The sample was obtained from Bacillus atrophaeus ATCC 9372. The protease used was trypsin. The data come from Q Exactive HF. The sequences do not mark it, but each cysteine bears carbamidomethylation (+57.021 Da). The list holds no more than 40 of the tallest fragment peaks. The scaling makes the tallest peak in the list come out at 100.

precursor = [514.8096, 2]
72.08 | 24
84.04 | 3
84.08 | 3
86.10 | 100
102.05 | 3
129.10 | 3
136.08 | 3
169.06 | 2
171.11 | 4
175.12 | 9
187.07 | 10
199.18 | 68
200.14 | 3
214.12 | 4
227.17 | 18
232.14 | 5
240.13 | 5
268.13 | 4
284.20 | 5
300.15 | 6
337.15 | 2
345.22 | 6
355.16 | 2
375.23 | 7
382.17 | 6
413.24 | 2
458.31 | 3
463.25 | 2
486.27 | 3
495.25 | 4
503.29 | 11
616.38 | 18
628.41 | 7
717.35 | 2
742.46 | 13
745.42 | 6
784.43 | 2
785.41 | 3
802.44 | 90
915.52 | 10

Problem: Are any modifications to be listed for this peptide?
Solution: No, there is none to report.

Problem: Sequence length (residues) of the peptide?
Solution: Its length is 9 residues.

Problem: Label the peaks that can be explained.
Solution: 84.04 = imm E-H2O; 86.10 = imm L/I; 102.05 = imm E; 169.06 = internal-GE-H2O; 171.11 = internal-LG; 175.12 = y1; 187.07 = internal-GE; 199.18 = a2; 227.17 = b2; 284.20 = b3; 300.15 = internal-LGE; 375.23 = y3; 413.24 = b4; 486.27 = y4-NH3; 503.29 = y4; 616.38 = y5; 745.42 = y6; 784.43 = y7-H2O; 785.41 = y7-NH3; 802.44 = y7; 915.52 = y8

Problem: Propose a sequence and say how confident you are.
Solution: LLGELQSLR, 0.99

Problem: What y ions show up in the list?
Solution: y1, y3, y4, y5, y6, y7 and y8.

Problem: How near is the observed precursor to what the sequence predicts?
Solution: The expected m/z is 514.8086, making the error +2.0 ppm.

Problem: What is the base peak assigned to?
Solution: For m/z 86.10, the assignment is imm L/I: the immonium ion of leucine or isoleucine.